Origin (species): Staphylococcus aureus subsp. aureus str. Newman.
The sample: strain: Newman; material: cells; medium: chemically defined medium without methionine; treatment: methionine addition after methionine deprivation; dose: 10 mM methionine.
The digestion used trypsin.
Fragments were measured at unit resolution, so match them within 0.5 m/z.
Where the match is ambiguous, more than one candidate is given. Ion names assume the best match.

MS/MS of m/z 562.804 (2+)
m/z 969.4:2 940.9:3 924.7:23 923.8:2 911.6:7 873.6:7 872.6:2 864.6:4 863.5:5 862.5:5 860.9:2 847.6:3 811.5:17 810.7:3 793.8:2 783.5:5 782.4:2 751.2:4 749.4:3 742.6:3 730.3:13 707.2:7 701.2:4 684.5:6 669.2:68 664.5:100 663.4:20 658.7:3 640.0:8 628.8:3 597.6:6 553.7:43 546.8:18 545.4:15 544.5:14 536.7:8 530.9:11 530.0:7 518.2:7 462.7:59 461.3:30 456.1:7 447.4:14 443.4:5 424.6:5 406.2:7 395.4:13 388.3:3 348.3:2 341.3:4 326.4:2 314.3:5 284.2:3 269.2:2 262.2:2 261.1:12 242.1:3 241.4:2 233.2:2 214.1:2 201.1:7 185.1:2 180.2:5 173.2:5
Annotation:
  185.1 y1
  395.4 y3
  664.5 y6
  811.5 y7
  924.7 y8
  462.7 y8 2+
  201.1 b2
  314.3 b3
  461.3 b4
  730.3 b7
  443.4 b4-H2O
  173.2 a2
  553.7 prec-H2O 2+
Candidate: TVLM(+15.99)PGDPLR(+10.01)
Assignment confidence: high, 99%
Modified residues: oxidation on M4 and a heavy SILAC label on R10
Calculated mass: 1123.5935 Da
Bonds covered: 5 of 9
Neutral mass: 1123.593 Da